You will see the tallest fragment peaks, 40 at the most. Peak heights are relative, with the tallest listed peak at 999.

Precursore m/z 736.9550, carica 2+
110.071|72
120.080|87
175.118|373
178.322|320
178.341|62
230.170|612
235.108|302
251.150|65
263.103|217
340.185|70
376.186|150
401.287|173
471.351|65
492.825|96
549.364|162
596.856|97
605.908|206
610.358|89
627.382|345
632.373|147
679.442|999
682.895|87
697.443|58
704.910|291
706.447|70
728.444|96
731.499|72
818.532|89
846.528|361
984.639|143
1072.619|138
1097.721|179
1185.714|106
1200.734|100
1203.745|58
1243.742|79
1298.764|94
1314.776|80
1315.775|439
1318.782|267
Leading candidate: DFLLK(+229.16)PELLR
How sure: 99%
Share of listed intensity explained: 69%; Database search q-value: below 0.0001; Order not fixed by the main ion series: P6-E7
What each peak is: 120.080 [F immonium]; 175.118 [y1]; 230.170 [cleaved tag]; 235.108 [a2]; 263.103 [b2]; 340.185 [int(PEL)]; 376.186 [b3]; 401.287 [y3]; 471.351 [int(LK(+229.16))]; 492.825 [y6++]; 549.364 [y7++]; 605.908 [y8++]; 610.358 [y5-NH3]; 627.382 [y5]; 679.442 [y9++]; 697.443 [int(LK(+229.16)PE)]; 728.444 [parent-NH3++]; 731.499 [int(FLLK(+229.16))]; 818.532 [a5]; 846.528 [b5]; 984.639 [y6]; 1072.619 [b7]; 1097.721 [y7]; 1185.714 [b8]

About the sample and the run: Organism: Homo sapiens. Digestion was done with trypsin. Instrument used: Orbitrap Fusion Lumos. Fragmentation used: HCD.